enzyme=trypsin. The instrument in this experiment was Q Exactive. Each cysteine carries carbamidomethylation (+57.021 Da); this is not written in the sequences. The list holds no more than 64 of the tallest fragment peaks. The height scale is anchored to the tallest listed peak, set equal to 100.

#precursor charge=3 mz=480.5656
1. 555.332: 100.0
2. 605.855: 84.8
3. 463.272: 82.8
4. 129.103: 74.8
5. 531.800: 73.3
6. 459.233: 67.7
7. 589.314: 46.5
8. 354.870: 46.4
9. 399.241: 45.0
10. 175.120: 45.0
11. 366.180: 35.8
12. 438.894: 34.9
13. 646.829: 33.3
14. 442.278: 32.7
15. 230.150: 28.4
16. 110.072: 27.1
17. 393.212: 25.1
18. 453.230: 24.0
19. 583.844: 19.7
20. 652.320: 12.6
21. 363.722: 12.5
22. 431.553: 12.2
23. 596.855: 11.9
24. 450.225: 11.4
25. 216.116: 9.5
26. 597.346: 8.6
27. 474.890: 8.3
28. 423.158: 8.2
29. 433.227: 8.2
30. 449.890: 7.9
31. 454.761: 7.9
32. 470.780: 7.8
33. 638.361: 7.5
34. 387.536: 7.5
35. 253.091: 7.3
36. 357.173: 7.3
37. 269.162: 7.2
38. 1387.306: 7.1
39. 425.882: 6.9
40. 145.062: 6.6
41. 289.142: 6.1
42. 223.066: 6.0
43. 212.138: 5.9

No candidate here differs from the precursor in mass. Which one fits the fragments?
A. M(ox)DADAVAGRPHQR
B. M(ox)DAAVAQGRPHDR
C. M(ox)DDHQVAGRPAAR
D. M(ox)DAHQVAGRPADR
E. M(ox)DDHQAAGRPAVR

E = M(ox)DDHQAAGRPAVR.

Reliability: 99%
Matched peaks:
mz,ion
110.072,immonium H
175.120,y1
354.870,y10³⁺
363.722,y7²⁺
393.212,y11³⁺
399.241,y8²⁺
431.553,y12³⁺
442.278,y4
454.761,y9-NH3²⁺
459.233,parent-CH4SO³⁺
463.272,y9²⁺
474.890,parent-NH3³⁺
531.800,y10²⁺
589.314,y11²⁺
646.829,y12²⁺